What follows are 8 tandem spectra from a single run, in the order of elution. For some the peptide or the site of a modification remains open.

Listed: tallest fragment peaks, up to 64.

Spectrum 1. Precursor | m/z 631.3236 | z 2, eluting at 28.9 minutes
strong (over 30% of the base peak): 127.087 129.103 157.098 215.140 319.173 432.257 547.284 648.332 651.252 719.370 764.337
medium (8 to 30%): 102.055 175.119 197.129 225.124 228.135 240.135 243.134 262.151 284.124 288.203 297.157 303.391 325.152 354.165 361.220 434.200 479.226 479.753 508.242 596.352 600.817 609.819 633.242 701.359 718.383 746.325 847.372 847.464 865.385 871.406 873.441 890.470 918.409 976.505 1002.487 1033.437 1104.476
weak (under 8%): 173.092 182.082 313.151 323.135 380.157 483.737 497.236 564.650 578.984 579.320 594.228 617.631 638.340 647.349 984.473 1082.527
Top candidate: ELEK[+43.0058]ATDAVSR, probability 90%
PTMs: carbamylation on K4
Measured neutral mass: 1260.633 Da
Fragment assignments:
y1+ 175.119
y2+ 262.151
y3+ 361.220
y4+ 432.257
y5+ 547.284
y6+ 648.332
y7+ 719.370
y8+ 890.470
b2+ 243.134
y7-H2O+ 701.359
y8-NH3+ 873.441
y9-NH3+ 1002.487
b2-H2O+ 225.124
b3-H2O+ 354.165
a1+ 102.055
a2+ 215.140
internal-AT 173.092

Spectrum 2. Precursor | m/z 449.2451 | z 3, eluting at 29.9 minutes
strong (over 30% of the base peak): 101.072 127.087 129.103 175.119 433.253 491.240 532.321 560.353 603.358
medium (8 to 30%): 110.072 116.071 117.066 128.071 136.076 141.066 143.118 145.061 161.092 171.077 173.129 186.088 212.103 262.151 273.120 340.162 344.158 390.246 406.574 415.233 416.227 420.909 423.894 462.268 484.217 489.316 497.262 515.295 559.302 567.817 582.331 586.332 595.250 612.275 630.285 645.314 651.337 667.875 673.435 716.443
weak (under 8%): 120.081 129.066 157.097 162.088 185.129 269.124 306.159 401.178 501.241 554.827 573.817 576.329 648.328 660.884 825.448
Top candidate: SGQAGTQIAVK[+43.0058]SR, probability 90%
PTMs: carbamylation on K11
Measured neutral mass: 1344.713 Da
Fragment assignments:
y1+ 175.119
y2+ 262.151
y3+ 433.253
y4+ 532.321
y5+ 603.358
y6+ 716.443
b2+ 145.061
b3+ 273.120
b4+ 344.158
b5+ 401.178
b7+ 630.285
y3-NH3+ 416.227
y4-NH3+ 515.295
y5-NH3+ 586.332
b6-H2O+ 484.217
b7-H2O+ 612.275
a2+ 117.066
internal-AG 129.066
internal-IA 185.129
internal-GQ 186.088
imm Q 101.072

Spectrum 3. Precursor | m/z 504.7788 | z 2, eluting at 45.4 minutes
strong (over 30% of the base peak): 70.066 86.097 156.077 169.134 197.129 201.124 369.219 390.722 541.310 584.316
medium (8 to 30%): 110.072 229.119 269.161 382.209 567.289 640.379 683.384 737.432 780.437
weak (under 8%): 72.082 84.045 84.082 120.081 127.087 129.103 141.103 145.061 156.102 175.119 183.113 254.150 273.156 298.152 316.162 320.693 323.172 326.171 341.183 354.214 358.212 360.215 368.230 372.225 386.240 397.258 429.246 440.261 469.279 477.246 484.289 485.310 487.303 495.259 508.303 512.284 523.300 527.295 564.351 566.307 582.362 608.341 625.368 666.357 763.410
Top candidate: DLPVGSK[+43.0058]IH, probability 90%
PTMs: carbamylation on K7
Measured neutral mass: 1007.543 Da
Fragment assignments:
y1+ 156.077
y2+ 269.161
y3+ 440.261
y4+ 527.295
y5+ 584.316
y6+ 683.384
y7+ 780.437
y7++ 390.722
b2+ 229.119
b3+ 326.171
y5-H2O+ 566.307
y5-NH3+ 567.289
y6-NH3+ 666.357
y7-NH3+ 763.410
y7-NH3++ 382.209
a2+ 201.124
internal-GS 145.061
internal-PV-CO 169.134
internal-PV 197.129
internal-PVG 254.150
internal-GSK[+43.0058]-H2O 298.152
internal-GSK[+43.0058] 316.162
internal-PVGS 341.183
internal-SK[+43.0058]I-H2O 354.214
internal-SK[+43.0058]I 372.225
internal-GSK[+43.0058]I 429.246
internal-PVGSK[+43.0058] 512.284
internal-PVGSK[+43.0058]I 625.368
imm P 70.066
imm V 72.082
imm L/I 86.097
imm H 110.072

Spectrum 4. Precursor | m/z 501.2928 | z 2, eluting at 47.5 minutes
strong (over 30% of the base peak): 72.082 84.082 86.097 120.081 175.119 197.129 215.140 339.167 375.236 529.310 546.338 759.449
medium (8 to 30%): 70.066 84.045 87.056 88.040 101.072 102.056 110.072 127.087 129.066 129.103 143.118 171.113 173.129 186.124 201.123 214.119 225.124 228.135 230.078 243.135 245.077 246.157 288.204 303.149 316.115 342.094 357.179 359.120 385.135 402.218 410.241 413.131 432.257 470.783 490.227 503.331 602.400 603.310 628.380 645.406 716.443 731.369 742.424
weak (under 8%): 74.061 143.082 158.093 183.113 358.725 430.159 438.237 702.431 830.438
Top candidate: EINVK[+43.0058]SLR, probability 90%
PTMs: carbamylation on K5
Measured neutral mass: 1000.571 Da
Fragment assignments:
y1+ 175.119
y2+ 288.204
y3+ 375.236
y4+ 546.338
y5+ 645.406
y6+ 759.449
b2+ 243.135
b3+ 357.179
y1-NH3+ 158.093
y4-NH3+ 529.310
y5-NH3+ 628.380
y6-NH3+ 742.424
b2-H2O+ 225.124
b3-H2O+ 339.167
b4-H2O+ 438.237
a1+ 102.056
a2+ 215.140
internal-SL-CO 173.129
internal-SL-H2O 183.113
internal-NV-CO 186.124
internal-SL 201.123
internal-NV 214.119
internal-IN 228.135
imm V 72.082
imm E-H2O 84.045
imm L/I 86.097
imm N 87.056

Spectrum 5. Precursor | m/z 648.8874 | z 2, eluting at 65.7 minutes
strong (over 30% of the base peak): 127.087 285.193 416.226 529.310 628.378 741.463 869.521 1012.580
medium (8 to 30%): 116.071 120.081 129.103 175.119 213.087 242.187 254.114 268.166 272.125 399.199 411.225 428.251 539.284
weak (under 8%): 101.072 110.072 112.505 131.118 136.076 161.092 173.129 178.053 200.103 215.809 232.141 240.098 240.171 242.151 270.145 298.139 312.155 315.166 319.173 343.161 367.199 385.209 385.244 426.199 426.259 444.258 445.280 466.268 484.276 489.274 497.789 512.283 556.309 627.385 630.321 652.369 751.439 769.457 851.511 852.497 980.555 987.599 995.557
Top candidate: [+57.0215]-LKEQIVLPSGR, probability 65% or something else, probability 35%
Measured neutral mass: 1295.760 Da
Fragment assignments:
y1+ 175.119
y2+ 232.141
y3+ 319.173
y4+ 416.226
y5+ 529.310
y6+ 628.378
y7+ 741.463
y8+ 869.521
b3+ 428.251
b4+ 556.309
y4-NH3+ 399.199
y5-NH3+ 512.283
y8-H2O+ 851.511
y8-NH3+ 852.497
y8-H2O++ 426.259
y9-H2O+ 980.555
b3-NH3+ 411.225
b4-NH3+ 539.284
b5-NH3+ 652.369
b6-NH3+ 751.439
internal-QI 242.151
imm Q 101.072

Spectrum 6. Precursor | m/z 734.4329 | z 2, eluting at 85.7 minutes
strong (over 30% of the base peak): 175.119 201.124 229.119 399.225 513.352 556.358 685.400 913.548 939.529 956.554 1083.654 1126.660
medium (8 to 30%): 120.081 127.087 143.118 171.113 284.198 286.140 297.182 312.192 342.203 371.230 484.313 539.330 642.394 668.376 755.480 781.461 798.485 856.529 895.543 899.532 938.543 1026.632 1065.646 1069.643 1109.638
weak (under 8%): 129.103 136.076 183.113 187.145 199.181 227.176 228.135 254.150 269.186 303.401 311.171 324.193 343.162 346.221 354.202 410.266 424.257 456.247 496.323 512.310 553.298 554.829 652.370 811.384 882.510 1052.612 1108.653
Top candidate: DLIGLGTLEPIK[+43.0058]R, probability 90%
PTMs: carbamylation on K12
Measured neutral mass: 1466.851 Da
Fragment assignments:
y1+ 175.119
y2+ 346.221
y4+ 556.358
y5+ 685.400
y6+ 798.485
y7+ 899.532
y8+ 956.554
y9+ 1069.643
y10+ 1126.660
b2+ 229.119
b3+ 342.203
b4+ 399.225
b5+ 512.310
y4-NH3+ 539.330
y5-NH3+ 668.376
y6-NH3+ 781.461
y7-NH3+ 882.510
y8-H2O+ 938.543
y8-NH3+ 939.529
y9-NH3+ 1052.612
y10-H2O+ 1108.653
y10-NH3+ 1109.638
y10-H2O++ 554.829
b3-H2O+ 324.193
b7-H2O+ 652.370
a2+ 201.124
a4+ 371.230
a5+ 484.313
internal-IG-CO 143.118
internal-IG 171.113
internal-LI-CO 199.181
internal-LI 227.176
internal-GLG 228.135
internal-LIG 284.198

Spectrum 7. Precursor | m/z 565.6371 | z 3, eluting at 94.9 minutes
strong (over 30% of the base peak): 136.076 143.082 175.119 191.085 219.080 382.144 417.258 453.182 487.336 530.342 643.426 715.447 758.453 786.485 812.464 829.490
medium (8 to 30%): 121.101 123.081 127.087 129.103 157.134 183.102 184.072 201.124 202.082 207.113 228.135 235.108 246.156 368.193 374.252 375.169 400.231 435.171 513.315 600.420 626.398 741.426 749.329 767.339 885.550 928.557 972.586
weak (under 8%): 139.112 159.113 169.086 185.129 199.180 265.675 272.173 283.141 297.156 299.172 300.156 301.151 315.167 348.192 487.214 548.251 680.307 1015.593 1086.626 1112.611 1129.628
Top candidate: SMYAINSVADILK[+43.0058]AR, probability 90%
PTMs: carbamylation on K13
Measured neutral mass: 1693.889 Da
Fragment assignments:
y1+ 175.119
y2+ 246.156
y3+ 417.258
y4+ 530.342
y4++ 265.675
y5+ 643.426
y6+ 758.453
y7+ 829.490
y8+ 928.557
y9+ 1015.593
y10+ 1129.628
b2+ 219.080
b3+ 382.144
b4+ 453.182
b6+ 680.307
b7+ 767.339
y3-NH3+ 400.231
y4-NH3+ 513.315
y5-NH3+ 626.398
y6-NH3+ 741.426
y7-NH3+ 812.464
y10-NH3+ 1112.611
b4-H2O+ 435.171
b5-H2O+ 548.251
b7-H2O+ 749.329
a2+ 191.085
internal-AI-CO 157.134
internal-NS-H2O 184.072
internal-AI 185.129
internal-NS 202.082
internal-YA-CO 207.113
internal-IN 228.135
internal-YA 235.108
internal-NSV-H2O 283.141
internal-INS-H2O 297.156
internal-AIN 299.172
internal-ADI 300.156
internal-NSV 301.151
internal-INS 315.167
internal-YAI 348.192
imm Y 136.076

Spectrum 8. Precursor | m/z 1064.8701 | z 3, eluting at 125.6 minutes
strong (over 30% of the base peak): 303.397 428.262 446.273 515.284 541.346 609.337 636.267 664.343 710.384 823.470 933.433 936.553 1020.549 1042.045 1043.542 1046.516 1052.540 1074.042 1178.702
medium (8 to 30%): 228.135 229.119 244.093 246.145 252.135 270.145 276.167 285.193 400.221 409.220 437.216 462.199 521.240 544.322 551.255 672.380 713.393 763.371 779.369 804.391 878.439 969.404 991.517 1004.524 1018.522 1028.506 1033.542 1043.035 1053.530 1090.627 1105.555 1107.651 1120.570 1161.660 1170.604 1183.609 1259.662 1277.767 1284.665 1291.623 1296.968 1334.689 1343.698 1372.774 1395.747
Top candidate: LDSGVFGGAEIPPYYDSM[+15.9949]VAK[+43.0058]IITYGLTR, probability 40% or something else, probability 60%
Measured neutral mass: 3191.588 Da
Fragment assignments:
y2+ 276.167
y4+ 446.273
y5+ 609.337
y6+ 710.384
y7+ 823.470
y8+ 936.553
y9+ 1107.651
y10+ 1178.702
y11+ 1277.767
y18++ 1074.042
b2+ 229.119
b9+ 804.391
b10+ 933.433
b11+ 1046.516
y4-H2O+ 428.262
y9-NH3+ 1090.627
y10-NH3+ 1161.660
y18-CH4SO++ 1042.045
b11-H2O+ 1028.506
a11+ 1018.522
precursor-CH4SO+++ 1043.542
internal-K[+43.0058]I 285.193
internal-PPYY 521.240
internal-PPYYD 636.267

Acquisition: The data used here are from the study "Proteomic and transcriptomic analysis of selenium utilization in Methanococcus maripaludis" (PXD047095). The sample was obtained from Methanococcus maripaludis. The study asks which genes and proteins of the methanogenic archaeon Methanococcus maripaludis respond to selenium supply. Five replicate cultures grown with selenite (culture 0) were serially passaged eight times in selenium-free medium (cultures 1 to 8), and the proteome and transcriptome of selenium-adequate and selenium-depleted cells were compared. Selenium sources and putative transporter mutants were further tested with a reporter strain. Sample conditions: strain: JJ (DSM 2067); genome: CP026606; material: cells; medium: McSe medium. Digestion of the proteins employed trypsin. How were the spectra acquired? On Q Exactive, using HCD.